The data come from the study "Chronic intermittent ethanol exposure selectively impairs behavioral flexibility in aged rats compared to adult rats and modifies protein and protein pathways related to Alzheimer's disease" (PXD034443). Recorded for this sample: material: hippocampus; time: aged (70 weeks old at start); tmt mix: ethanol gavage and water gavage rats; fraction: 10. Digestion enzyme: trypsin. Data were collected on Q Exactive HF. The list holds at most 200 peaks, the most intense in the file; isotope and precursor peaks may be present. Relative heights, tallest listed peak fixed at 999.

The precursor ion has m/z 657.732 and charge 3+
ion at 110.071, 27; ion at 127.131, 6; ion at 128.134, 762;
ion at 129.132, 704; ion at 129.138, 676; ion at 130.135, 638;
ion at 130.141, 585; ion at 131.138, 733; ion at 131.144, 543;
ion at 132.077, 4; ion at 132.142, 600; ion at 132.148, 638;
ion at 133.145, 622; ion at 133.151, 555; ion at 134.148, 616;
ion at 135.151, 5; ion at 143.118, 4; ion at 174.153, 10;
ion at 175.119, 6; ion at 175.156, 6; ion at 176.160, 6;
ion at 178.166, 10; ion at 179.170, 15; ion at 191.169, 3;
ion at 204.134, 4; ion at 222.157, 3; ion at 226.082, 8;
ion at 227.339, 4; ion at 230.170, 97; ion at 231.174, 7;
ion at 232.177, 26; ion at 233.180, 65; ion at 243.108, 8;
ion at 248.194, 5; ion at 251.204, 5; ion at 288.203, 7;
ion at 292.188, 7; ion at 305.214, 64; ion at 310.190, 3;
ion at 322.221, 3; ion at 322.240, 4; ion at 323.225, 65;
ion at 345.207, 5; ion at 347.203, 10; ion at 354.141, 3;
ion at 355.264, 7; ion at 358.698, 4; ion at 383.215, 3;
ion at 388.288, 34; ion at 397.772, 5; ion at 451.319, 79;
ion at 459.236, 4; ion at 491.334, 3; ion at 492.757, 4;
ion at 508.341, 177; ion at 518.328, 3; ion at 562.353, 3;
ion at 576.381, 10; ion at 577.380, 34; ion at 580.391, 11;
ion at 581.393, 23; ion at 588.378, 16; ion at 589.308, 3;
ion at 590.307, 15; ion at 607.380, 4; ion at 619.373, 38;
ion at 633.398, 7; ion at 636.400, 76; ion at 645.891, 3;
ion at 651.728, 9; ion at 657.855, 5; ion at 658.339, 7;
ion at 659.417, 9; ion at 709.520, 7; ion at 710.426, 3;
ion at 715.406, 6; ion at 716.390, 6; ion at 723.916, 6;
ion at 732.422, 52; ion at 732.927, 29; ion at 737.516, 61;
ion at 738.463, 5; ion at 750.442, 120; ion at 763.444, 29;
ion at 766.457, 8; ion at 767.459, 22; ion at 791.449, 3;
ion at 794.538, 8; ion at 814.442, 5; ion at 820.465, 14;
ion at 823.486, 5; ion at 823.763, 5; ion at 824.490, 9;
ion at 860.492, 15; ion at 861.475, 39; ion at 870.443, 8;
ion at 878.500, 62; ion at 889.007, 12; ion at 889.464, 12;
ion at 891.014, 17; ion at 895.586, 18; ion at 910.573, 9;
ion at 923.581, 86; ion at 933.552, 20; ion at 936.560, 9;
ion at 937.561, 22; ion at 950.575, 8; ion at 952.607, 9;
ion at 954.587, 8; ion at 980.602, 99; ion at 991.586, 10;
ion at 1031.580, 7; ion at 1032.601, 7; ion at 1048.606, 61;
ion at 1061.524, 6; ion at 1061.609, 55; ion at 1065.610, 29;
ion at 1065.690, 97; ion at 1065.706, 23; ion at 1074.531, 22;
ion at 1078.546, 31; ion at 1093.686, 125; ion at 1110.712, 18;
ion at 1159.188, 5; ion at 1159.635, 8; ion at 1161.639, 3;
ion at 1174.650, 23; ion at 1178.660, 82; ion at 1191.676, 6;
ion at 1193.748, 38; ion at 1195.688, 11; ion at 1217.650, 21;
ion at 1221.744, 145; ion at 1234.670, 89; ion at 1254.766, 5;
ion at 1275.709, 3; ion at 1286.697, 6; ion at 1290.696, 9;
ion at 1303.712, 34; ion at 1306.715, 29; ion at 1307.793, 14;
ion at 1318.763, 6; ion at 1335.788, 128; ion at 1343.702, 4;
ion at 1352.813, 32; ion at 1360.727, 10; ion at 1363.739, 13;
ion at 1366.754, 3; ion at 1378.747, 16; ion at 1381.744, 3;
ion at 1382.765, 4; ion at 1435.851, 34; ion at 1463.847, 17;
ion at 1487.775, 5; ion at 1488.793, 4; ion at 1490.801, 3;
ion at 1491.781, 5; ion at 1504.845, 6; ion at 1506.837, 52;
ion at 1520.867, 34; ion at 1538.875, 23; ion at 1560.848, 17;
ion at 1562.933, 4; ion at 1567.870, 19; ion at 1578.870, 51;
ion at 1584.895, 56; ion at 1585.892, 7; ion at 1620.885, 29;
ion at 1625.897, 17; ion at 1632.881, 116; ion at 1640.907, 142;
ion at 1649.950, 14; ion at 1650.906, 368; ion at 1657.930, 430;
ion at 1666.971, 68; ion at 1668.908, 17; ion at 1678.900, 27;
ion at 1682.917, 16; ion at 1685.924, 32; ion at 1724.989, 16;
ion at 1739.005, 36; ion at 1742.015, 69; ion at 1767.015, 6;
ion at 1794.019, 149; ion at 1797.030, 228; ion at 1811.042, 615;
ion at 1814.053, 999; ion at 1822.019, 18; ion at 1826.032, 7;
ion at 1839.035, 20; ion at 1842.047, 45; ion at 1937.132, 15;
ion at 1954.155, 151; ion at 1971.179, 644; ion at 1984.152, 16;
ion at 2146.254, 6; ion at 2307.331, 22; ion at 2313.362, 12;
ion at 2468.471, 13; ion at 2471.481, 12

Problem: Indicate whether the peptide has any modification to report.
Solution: Yes. The peptide carries the following: a TMTpro tag on the N-terminus, a TMTpro tag on K1 and a TMTpro tag on K10.

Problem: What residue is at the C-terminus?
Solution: Lysine (K).

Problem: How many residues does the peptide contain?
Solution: 10 residues in total.

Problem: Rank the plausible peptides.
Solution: [TMTpro]-K[TMTpro]GEGLQNQGK[TMTpro]
Confidence in the match: 99%

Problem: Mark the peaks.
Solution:
127.131 tag reporter
128.134 tag reporter
129.132 tag reporter
129.138 tag reporter
130.135 tag reporter
130.141 tag reporter
131.138 tag reporter
131.144 tag reporter
132.142 tag reporter
132.148 tag reporter
133.145 tag reporter
133.151 tag reporter
134.148 tag reporter
135.151 tag reporter
305.214 whole tag
310.190 y3-NH3++
397.772 b2++
451.319 y1
508.341 y2
619.373 y3-NH3
636.400 y3
651.728 prec-H2O+++
709.520 a1
723.916 b8-NH3++
732.422 b8++
732.927 b8++ 13C
737.516 b1
750.442 y4
794.538 b2
861.475 y5-NH3
878.500 y5
895.586 a3
923.581 b3
952.607 a4
980.602 b4
991.586 y6
1031.580 y7-NH3
1048.606 y7
1065.690 a5
1093.686 b5
1159.635 y8-H2O
1193.748 a6
1217.650 y9-NH3
1221.744 b6
1234.670 y9
1307.793 a7
1318.763 b7-NH3
1335.788 b7
1435.851 a8
1463.847 b8
1520.867 b9
1971.179 prec

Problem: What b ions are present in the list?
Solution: b1, b2, b3, b4, b5, b6, b7, b8 and b9.

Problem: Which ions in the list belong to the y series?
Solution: y1, y2, y3, y4, y5, y6, y7 and y9.